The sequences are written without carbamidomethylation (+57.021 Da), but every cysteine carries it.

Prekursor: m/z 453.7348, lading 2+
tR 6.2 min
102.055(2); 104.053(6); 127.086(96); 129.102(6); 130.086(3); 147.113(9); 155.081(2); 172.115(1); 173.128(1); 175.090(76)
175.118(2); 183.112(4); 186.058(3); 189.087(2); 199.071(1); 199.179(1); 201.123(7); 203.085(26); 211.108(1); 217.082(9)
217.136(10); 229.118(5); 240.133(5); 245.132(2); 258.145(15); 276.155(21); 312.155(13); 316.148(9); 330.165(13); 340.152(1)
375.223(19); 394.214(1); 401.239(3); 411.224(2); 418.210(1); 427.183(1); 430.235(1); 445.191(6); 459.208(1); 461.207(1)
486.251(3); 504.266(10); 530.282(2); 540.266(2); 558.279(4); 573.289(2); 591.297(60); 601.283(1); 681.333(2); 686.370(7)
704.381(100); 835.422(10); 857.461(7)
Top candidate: AMLSEVEK (0.99)
Theoretical neutral mass: 905.4528 Da
Precursor mass error: +2.5 ppm
Cleavages seen: 7 of 7
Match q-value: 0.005
Matched peaks:
imm. E 102.055
imm. M 104.053
y1-H2O 129.102
y1-NH3 130.086
y1 147.113
int. LS-CO 173.128
a2 175.090
int. LS-H2O 183.112
int. SE-CO 189.087
int. SE-H2O 199.071
int. LS 201.123
b2 203.085
int. EV-H2O 211.108
int. SE 217.082
int. ML-CO 217.136
int. EV 229.118
int. ML 245.132
y2-H2O 258.145
y2 276.155
int. LSE-H2O 312.155
int. SEV 316.148
int. LSE 330.165
y3 375.223
y7++ 418.210
int. SEVE 445.191
int. MLSE 461.207
y4-H2O 486.251
y4 504.266
y5-H2O 573.289
y5 591.297
y6-H2O 686.370
y6 704.381
y7 835.422

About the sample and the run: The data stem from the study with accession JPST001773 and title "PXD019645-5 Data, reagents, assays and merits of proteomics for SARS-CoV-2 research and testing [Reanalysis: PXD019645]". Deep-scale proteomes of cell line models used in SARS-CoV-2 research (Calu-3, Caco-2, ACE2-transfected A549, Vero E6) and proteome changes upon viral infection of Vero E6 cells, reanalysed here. The peptides come from proteins digested with trypsin. The measurements were made on Orbitrap Fusion Lumos.